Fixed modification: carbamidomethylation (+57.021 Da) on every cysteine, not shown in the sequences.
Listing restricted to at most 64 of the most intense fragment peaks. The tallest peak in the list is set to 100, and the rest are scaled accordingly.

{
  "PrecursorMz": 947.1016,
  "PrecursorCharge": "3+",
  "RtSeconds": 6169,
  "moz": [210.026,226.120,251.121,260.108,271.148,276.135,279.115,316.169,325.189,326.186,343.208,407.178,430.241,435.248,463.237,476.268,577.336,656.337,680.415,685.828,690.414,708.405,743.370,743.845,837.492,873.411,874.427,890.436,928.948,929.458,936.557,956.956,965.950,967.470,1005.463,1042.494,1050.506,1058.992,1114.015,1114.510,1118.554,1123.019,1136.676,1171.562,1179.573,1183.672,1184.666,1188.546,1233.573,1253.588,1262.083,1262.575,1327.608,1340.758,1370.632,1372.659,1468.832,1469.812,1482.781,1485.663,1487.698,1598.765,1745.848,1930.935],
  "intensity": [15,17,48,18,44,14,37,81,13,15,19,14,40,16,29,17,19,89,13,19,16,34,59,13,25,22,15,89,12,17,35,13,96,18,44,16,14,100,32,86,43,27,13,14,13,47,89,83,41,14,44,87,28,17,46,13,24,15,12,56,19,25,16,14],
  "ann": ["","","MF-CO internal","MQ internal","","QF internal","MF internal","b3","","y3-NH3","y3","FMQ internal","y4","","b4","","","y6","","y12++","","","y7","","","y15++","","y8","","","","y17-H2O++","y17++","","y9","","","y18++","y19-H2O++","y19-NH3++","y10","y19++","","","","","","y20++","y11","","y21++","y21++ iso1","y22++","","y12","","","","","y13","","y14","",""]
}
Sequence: ALMFMQWGQFIDHDLDFSPESPAR at M+1
Confidence in the match: high
PTMs: none; Theoretical neutral mass: 2837.2942 Da; Intensity explained: 68%; Cleavages seen: 18 of 23; From protein: Eosinophil peroxidase (EPX, P11678)

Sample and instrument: Sampled organism(s): Homo sapiens. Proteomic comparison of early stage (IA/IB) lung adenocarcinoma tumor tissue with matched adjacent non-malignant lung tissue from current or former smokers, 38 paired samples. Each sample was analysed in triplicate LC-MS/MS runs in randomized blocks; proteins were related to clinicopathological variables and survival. Recorded for this sample: material: lung tissue; clinical group: lung adenocarcinoma tumor; method: nanoLC-MS/MS, Q Exactive Plus, data-dependent, label-free. The digesting enzyme was trypsin. The fragmentation method was HCD.